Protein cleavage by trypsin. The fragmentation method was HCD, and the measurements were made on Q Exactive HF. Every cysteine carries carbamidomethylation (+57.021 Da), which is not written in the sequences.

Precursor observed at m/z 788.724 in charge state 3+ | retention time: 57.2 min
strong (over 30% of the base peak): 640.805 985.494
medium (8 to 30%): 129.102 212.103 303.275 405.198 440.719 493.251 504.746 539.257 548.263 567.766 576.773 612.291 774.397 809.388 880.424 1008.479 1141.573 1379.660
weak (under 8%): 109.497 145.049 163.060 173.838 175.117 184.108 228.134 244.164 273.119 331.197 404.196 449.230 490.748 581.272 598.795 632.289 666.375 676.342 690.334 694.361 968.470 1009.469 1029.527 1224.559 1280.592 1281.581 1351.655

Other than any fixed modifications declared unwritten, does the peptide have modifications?
No.

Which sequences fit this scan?
REHASIDAQSGAGVPNPSTSASPK [0.99]

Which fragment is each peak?
y1-H2O at 129.102 | internal-PN-CO at 184.108 | internal-PN at 212.103 | internal-AGV at 228.134 | y2 at 244.164 | internal-QSG at 273.119 | y3 at 331.197 | b7++ at 405.198 | b8++ at 440.719 | y10++ at 493.251 | b9++ at 504.746 | b10-H2O++ at 539.257 | b10++ at 548.263 | b11-H2O++ at 567.766 | b11++ at 576.773 | b5 at 581.272 | b12++ at 612.291 | b13-NH3++ at 632.289 | b13++ at 640.805 | b6-H2O at 676.342 | b14++ at 690.334 | b6 at 694.361 | y8 at 774.397 | b7 at 809.388 | b8 at 880.424 | y10-NH3 at 968.470 | y10 at 985.494 | b9 at 1008.479 | y12 at 1141.573 | b13 at 1280.592 | b14 at 1379.660

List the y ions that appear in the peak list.
y2, y3, y8, y10 and y12.

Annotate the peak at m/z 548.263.
The ion b10++ accounts for m/z 548.263: the first 10 residues (REHASIDAQS), charge 2+.

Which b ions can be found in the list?
b5, b6, b7, b8, b9, b10, b11, b12, b13 and b14.